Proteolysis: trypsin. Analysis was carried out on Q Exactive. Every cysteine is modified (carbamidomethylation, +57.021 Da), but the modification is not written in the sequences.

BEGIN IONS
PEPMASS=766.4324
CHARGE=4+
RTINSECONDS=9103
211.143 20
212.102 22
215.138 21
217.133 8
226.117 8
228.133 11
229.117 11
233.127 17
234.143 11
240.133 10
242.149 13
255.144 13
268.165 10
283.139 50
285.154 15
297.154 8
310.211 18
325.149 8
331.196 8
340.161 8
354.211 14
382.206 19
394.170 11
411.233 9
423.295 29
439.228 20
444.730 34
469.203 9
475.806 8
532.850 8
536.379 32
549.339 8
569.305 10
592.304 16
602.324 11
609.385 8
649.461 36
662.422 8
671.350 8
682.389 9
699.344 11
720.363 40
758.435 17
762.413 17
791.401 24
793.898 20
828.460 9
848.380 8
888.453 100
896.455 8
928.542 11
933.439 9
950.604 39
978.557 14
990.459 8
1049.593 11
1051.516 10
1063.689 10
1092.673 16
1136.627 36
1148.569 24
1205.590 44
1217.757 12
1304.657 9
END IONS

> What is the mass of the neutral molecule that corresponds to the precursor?
Neutral mass = 4 × (m/z − 1.00728) = 3061.700 Da.

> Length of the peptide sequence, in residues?
It contains 32 residues.

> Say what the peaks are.
234.143 -> y2; 331.196 -> y3; 592.304 -> y6; 720.363 -> y8; 791.401 -> y9; 888.453 -> y10; 444.730 -> y10^2; 1051.516 -> y11; 1148.569 -> y12; 1205.590 -> y13; 1304.657 -> y14; 793.898 -> y18^2; 211.143 -> b2; 423.295 -> b4; 536.379 -> b5; 649.461 -> b6; 950.604 -> b9; 1063.689 -> b10; 1217.757 -> b12-18; 212.102 -> internal PGG; 215.138 -> internal TL; 226.117 -> internal QP; 228.133 -> internal GAV; 242.149 -> internal LQ; 283.139 -> internal QPG; 285.154 -> internal GGAV; 297.154 -> internal PAGA; 310.211 -> internal PLV; 340.161 -> internal QPGG; 382.206 -> internal PGGAV; 439.228 -> internal PGGAVG

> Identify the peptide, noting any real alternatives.
LPLVIIPFGLATLQPGGAVGPYPAGAFGGPSK, 0.99